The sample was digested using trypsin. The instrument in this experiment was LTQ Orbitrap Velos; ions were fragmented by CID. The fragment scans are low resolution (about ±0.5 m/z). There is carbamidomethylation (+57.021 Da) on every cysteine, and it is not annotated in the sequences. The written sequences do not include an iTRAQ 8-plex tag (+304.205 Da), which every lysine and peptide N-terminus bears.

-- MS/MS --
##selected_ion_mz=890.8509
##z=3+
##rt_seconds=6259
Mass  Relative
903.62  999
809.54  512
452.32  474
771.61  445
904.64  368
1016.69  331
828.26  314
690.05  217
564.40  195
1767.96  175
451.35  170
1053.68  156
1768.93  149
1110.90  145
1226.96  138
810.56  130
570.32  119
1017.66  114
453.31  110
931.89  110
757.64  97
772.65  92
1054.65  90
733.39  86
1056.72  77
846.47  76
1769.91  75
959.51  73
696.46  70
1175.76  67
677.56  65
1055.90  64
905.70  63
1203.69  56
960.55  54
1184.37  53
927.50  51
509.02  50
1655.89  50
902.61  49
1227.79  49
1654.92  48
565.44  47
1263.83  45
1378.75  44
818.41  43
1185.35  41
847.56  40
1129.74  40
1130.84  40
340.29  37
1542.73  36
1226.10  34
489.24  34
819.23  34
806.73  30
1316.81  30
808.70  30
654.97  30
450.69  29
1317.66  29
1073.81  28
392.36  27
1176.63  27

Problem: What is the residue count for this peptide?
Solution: Residues: 17.

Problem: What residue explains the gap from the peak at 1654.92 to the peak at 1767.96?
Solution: The residue mass of leucine or isoleucine (L/I) is 113.08, which matches the gap of 113.04.

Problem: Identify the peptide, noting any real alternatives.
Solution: FPFIPM(+15.99)PLDYILPELLK, probability 0.99

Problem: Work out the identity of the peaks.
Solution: 903.62: y5; 809.54: b4 or y11++; 452.32: b1; 771.61: b10++; 904.64: y5 isotope; 1016.69: y6; 828.26: b11++; 690.05: b9++; 564.40: y2; 1767.96: b12; 451.35: y1; 1053.68: b6; 1768.93: b12 isotope; 1110.90: b16++; 1017.66: y6 isotope; 453.31: b1 isotope; 931.89: y13++; 1054.65: b6 isotope; 696.46: b3; 677.56: y3; 509.02: y6++; 1655.89: b11 isotope; 1654.92: b11; 1263.83: b8; 1378.75: b9; 1129.74: y7

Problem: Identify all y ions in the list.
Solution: y1, y2, y3, y5, y6, y7 and y13.

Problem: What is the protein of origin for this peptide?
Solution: Branched-chain alpha-ketoacid dehydrogenase kinase (Bckdk, Q00972, Rattus norvegicus), residues 262 to 278.